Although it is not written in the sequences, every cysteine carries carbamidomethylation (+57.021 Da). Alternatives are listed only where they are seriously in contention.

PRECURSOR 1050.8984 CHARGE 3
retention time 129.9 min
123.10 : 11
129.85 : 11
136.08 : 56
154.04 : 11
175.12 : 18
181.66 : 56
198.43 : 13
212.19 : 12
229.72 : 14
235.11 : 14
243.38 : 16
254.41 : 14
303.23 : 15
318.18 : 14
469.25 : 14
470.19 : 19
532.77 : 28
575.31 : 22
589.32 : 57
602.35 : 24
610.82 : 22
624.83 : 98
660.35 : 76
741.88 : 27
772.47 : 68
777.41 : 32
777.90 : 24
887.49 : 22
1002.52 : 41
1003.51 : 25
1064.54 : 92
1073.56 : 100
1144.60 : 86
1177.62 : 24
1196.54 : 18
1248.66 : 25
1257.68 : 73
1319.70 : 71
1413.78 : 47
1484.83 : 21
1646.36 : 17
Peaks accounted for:
175.12: y1
602.35: y6
772.47: y8
887.49: y9
1002.52: y10
1073.56: y11
1144.60: y12
1257.68: y13
1413.78: y15
1484.83: y16
1064.54: b11
532.77: b11++
1177.62: b12
589.32: b12++
1248.66: b13
624.83: b13++
1319.70: b14
660.35: b14++
741.88: b15++
777.41: b16++
235.11: int AY
136.08: Y immonium
Best hit: DVIVAGHSVGEIAAYAIAGVIAADDAVALAATR
Estimated confidence: high
PTMs: none
Molecular formula: C139H228N38O45
Precursor mass error: +0.4 ppm
Matched intensity: 76%
Cleavages seen: 16 of 32
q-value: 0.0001
Source protein: Malonyl CoA-acyl carrier protein transacylase (fabD, P9WNG5)
Location: 84-116
Protein's organism: Mycobacterium tuberculosis
Precursor neutral mass: 3149.673 Da
Order taken from the database: D1-E11, G19-V20, A26-V27, A28-T32

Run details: The sample derives from Mycobacterium tuberculosis H37Rv. Cleaved with trypsin. The spectra were recorded on Orbitrap Eclipse.